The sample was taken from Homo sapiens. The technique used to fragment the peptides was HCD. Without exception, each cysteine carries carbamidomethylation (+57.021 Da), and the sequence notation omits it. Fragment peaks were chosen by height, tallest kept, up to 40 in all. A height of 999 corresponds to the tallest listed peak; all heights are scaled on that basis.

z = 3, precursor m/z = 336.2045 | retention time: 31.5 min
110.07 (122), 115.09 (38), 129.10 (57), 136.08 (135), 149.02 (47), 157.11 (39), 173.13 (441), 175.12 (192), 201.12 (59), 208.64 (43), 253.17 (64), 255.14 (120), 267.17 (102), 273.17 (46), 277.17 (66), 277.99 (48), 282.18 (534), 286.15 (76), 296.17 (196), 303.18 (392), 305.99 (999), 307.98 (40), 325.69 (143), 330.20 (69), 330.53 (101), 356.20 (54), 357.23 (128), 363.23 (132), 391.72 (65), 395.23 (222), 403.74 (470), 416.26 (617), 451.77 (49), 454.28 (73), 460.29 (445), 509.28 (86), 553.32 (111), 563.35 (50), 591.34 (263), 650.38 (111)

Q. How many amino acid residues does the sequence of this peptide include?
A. 8 residues long.

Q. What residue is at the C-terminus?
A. R, that is, arginine.

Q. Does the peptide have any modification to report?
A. Modifications to report: none.

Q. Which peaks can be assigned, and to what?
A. {"y1+ +R": 175.12, "y2+ +Q": 303.18, "y3+ +L": 416.26, "y3++": 208.64, "y4+ +H": 553.32, "y4++": 277.17, "y5+ +P": 650.38, "y5++": 325.69, "y6++ +R": 403.74, "y7++ +L": 460.29, "b2+ +SL": 201.12, "b3+ +R": 357.23, "b4+ +P": 454.28, "b5+ +H": 591.34, "b5++": 296.17, "y1-H2O+": 157.11, "y2-NH3+": 286.15, "y6-NH3++": 395.23, "y7-NH3++": 451.77, "a2+": 173.13, "a5+": 563.35, "precursor-H2O+++": 330.20, "imm H": 110.07}

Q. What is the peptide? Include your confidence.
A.
* SLRPHLQR | 0.99

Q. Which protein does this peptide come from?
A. T-complex protein 11-like protein 2 (TCP11L2, Q8N4U5), residues 232 to 239.

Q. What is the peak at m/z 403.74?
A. mz=403.74; ion=y6++; description=the last 6 residues (RPHLQR), charge 2+

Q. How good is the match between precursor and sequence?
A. The calculated m/z is 336.2017, so the error is +8.4 ppm.